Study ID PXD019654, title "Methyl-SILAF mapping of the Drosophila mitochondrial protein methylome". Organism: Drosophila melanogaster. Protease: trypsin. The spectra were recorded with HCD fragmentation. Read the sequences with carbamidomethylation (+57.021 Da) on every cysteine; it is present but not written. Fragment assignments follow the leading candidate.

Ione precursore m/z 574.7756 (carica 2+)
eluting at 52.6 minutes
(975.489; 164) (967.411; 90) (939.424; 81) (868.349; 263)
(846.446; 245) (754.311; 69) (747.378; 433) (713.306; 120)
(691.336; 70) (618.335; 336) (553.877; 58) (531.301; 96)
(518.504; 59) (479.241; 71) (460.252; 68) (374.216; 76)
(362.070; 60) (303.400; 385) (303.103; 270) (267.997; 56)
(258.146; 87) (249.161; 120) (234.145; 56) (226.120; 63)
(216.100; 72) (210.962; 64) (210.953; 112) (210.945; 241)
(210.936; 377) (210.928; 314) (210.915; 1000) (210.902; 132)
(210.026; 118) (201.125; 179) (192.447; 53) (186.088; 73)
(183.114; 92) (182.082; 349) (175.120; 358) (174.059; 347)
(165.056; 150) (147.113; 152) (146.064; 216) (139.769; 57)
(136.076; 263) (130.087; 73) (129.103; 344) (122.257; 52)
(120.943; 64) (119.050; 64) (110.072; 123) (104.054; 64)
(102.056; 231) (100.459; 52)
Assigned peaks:
| m/z | ion |
|---|---|
| 175.120 | y1 |
| 531.301 | y4 |
| 618.335 | y5 |
| 747.378 | y6 |
| 846.446 | y7 |
| 975.489 | y8 |
| 174.059 | b1 |
| 303.103 | b2 |
| 479.241 | y8-H2O²⁺ |
| 146.064 | a1 |
| 102.056 | imm(E) |
| 104.054 | imm(M) |
Proposed sequence: (+42.01)-MEVESNNKR
Match confidence: 0.99
Modified residues: acetylation on the N-terminus
Chemical formula: C45H77N15O18S
Theoretical neutral mass: 1147.5292 Da
Error: +6.5 ppm
Bonds covered: 6 of 8
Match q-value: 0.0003
Protein match: Programmed cell death protein 4 (Pdcd4, Q9VY91)
Neutral mass: 1147.537 Da
Residues whose order the peaks leave open: N6-K8